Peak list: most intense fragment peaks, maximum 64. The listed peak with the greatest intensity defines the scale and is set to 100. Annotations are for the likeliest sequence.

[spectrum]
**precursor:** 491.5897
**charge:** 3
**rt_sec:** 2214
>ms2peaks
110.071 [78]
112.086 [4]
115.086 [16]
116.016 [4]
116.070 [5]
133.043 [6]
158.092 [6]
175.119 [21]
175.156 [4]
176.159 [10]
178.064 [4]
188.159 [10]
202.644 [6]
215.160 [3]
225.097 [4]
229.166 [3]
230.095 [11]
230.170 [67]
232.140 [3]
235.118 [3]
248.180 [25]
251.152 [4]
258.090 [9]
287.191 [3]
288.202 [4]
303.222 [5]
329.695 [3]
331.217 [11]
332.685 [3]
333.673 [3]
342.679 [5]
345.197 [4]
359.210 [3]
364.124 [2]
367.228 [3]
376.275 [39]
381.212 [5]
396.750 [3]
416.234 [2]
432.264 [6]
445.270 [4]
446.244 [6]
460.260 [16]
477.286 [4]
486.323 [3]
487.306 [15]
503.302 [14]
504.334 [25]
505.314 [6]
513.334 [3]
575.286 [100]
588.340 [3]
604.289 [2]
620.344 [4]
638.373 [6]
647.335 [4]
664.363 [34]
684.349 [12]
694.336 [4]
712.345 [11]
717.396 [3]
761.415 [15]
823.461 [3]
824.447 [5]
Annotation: y1 (376.275), y2 (504.334), y3 (664.363), y3^2 (332.685), y4 (761.415), y4^2 (381.212), b1 (331.217), b2 (460.260), b3 (575.286), b4 (712.345), y2-18 (486.323), y2-17 (487.306), y3-17 (647.335), b4-18 (694.336), a1 (303.222), a2 (432.264), a4 (684.349), int PC[+57.0215]-28 (230.095), int HP (235.118), int PC[+57.0215] (258.090), immonium H (110.071), immonium C(cam) (133.043), whole tag (230.170)
Peptide: [+229.1629]-TEDHPC[+57.0215]QK[+229.1629] (very strong, 99%)
Monoisotopic mass: 1471.7495 Da
Precursor mass error: -1.5 ppm
Intensity explained: 67%
Bond coverage: 7 of 7
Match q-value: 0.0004
Protein match: DNA-directed RNA polymerase II subunit RPB9 (POLR2I, P36954)
Order not shown by the fragments: none

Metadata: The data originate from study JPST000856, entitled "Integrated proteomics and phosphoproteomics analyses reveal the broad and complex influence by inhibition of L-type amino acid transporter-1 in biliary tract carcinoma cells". Material from Homo sapiens was analysed. The proteins had been digested by trypsin. The mass spectrometer used for acquisition was Q Exactive.